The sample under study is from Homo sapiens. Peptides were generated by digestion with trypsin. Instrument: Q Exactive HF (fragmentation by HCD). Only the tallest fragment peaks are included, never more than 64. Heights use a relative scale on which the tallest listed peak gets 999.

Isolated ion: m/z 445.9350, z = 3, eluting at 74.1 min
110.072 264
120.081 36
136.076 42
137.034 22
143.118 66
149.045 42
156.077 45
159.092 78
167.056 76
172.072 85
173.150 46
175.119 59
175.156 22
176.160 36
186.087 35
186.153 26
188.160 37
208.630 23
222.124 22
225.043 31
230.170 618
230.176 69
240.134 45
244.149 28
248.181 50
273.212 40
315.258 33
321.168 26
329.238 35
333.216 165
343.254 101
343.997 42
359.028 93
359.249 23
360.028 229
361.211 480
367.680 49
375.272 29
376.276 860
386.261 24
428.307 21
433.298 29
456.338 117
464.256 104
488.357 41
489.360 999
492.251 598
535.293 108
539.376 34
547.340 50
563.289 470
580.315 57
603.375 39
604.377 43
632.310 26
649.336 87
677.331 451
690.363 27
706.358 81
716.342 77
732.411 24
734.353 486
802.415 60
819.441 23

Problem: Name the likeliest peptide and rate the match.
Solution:
  [TMT6plex]-MMANGILK[TMT6plex] (99%)

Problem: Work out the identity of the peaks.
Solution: 172.07 [internal-NG], 186.09 [internal-AN], 230.17 [tag ion], 333.22 [a1], 359.25 [y1-NH3], 361.21 [b1], 376.28 [y1], 464.26 [a2], 489.36 [y2], 492.25 [b2], 535.29 [a3], 563.29 [b3], 649.34 [a4], 677.33 [b4], 706.36 [a5], 716.34 [b5-H2O], 734.35 [b5]

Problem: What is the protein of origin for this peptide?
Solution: Adenosylhomocysteinase (AHCY, P23526), residues 167 to 174.

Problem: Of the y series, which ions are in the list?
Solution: y1 and y2.

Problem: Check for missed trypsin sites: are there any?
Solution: No missed sites.